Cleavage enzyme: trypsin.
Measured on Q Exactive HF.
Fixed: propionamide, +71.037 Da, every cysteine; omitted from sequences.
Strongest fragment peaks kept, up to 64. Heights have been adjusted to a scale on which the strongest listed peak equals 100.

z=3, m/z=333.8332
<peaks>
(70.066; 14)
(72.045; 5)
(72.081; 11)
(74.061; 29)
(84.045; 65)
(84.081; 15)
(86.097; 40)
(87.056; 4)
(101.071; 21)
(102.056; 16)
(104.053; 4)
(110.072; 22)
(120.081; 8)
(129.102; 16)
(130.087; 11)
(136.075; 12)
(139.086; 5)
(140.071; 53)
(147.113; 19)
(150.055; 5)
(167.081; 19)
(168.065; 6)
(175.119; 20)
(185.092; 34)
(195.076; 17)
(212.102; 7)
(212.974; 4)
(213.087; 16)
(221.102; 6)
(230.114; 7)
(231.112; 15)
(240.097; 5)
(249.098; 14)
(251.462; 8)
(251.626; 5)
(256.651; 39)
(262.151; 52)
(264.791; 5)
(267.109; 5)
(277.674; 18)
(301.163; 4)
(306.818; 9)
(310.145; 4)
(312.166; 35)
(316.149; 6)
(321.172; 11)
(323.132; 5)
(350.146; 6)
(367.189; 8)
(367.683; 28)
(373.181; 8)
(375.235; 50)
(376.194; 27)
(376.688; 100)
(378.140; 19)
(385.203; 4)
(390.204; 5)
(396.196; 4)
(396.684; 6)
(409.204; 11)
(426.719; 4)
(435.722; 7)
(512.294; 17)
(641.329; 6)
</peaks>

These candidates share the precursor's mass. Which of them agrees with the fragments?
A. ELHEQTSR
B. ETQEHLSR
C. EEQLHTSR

Answer: B

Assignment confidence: confident, 99%
Ions assigned: {"y1": 175.12, "y2": 262.15, "y3": 375.24, "y4": 512.29, "y4(2+)": 256.65, "y5(2+)": 321.17, "y6(2+)": 385.20, "y7(2+)": 435.72, "y5-H2O(2+)": 312.17, "y6-H2O(2+)": 376.19, "y6-NH3(2+)": 376.69, "y7-H2O(2+)": 426.72, "b2-H2O": 213.09, "a1": 102.06, "internal TQ-H2O": 212.10, "internal TQ": 230.11, "internal EH-H2O": 249.10, "internal EH": 267.11, "immonium T": 74.06, "immonium E-H2O": 84.05, "immonium L/I": 86.10, "immonium Q": 101.07, "immonium H": 110.07}